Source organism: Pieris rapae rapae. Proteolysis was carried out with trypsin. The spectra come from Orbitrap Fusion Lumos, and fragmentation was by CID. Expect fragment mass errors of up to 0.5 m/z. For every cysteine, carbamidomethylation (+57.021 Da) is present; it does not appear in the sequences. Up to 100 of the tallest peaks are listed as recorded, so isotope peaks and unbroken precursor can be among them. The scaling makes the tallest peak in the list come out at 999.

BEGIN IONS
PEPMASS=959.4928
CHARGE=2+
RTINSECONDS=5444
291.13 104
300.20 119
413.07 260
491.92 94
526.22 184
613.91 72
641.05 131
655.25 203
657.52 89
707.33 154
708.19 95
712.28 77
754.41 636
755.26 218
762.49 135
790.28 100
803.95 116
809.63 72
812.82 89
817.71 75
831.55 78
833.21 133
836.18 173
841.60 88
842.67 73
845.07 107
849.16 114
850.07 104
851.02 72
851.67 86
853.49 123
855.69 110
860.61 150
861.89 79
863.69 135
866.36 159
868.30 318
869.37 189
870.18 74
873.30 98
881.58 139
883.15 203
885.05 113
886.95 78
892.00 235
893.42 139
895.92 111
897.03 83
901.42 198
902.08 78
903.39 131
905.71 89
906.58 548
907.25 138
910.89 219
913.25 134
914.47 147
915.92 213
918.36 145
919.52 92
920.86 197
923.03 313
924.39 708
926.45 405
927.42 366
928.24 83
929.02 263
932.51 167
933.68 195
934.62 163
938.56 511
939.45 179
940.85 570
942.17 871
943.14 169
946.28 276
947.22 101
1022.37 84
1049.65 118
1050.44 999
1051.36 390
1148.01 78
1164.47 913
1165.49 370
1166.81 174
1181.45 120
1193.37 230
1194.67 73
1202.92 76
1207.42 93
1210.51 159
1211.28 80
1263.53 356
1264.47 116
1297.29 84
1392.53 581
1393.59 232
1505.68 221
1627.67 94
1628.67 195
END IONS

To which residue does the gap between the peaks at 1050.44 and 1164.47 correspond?
The observed gap, 114.03, agrees with the residue mass of asparagine (N), 114.04.

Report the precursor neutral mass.
Computed: 1916.971 Da. Method: (m/z − 1.00728) × 2.

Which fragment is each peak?
291.13,y3
790.28,y8
1050.44,y10
1164.47,y11
1263.53,y12
1392.53,y13
1505.68,y14
866.36,y16²⁺
902.08,y17²⁺
300.20,b3
413.07,b4
526.22,b5
655.25,b6
754.41,b7
868.30,b8
1627.67,b15
1181.45,b11-H2O
755.26,b7 M+1
869.37,b8 M+1
1051.36,y10 M+1
1165.49,y11 M+1
1264.47,y12 M+1
1393.59,y13 M+1

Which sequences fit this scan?
1. DALLIEVNPYAEDAISGK - very strong, 99%

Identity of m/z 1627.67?
The ion b15 gives the peak at m/z 1627.67; it corresponds to the first 15 residues (DALLIEVNPYAEDAI), charge 1+.

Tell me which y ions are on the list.
y3, y8, y10, y11, y12, y13, y14, y16 and y17.